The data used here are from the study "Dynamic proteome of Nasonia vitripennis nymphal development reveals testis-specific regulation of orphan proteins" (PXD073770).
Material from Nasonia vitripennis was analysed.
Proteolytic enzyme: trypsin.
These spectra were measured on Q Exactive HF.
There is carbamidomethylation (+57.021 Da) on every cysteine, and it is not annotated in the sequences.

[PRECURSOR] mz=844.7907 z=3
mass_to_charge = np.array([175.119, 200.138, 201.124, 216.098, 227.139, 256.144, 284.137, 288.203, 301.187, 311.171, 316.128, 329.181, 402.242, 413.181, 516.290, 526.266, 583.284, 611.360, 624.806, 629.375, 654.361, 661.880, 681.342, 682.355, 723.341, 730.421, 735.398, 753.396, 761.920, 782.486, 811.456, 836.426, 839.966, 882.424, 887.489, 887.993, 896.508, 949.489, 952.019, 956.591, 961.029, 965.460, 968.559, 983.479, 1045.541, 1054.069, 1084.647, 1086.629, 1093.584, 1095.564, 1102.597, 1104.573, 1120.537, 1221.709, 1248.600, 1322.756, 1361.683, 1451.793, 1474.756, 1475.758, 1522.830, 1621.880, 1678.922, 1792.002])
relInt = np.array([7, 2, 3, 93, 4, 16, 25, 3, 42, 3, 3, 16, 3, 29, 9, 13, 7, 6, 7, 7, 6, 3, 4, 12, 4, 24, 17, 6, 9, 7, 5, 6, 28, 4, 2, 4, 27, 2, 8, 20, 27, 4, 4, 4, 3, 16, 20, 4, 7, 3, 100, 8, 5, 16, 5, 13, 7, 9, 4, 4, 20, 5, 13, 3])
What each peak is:
1102.597	y19²⁺
216.098	b3
301.187	a4
413.181	PWE internal
839.966	y15²⁺
961.029	y17²⁺
896.508	y16²⁺
284.137	PW internal
730.421	y6
956.591	y8
1522.830	y13
1084.647	y9
256.144	PW-CO internal
1054.069	y18²⁺
1221.709	y10
329.181	b4
526.266	LPWE internal
1678.922	y15
1322.756	y11
682.355	PWELGV internal
761.920	y13²⁺
1451.793	y12
516.290	y4
952.019	y17-H2O²⁺
583.284	PWELG internal
629.375	y5
1093.584	y19-H2O²⁺
175.119	y1
836.426	b8-H2O
611.360	y10²⁺
811.456	y14²⁺
887.993	y16-NH3²⁺
723.341	b7-H2O
1792.002	y16
316.128	WE internal
402.242	y3
288.203	y2
311.171	b4-H2O
661.880	y11²⁺
Candidate: SAGLPWELGVAETHQILTLNNLR
Confidence: 99%
Elemental formula: C113H182N32O34 | Calculated monoisotopic mass: 2531.3496 Da | Intensity explained: 85% | Order taken from the database: S1-G3